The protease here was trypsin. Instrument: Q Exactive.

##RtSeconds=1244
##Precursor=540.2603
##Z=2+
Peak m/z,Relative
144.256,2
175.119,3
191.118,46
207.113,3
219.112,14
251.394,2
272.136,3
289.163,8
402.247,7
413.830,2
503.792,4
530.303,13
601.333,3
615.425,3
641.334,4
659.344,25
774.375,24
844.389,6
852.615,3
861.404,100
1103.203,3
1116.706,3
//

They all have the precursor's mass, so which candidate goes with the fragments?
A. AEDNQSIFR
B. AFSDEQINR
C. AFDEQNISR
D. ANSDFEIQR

B

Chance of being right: 99%
Peaks accounted for: 861.404 = y7, 191.118 = a2, 659.344 = y5, 774.375 = y6, 219.112 = b2, 530.303 = y4, 289.163 = y2, 402.247 = y3, 844.389 = y7-NH3, 641.334 = y5-H2O, 175.119 = y1, 272.136 = y2-NH3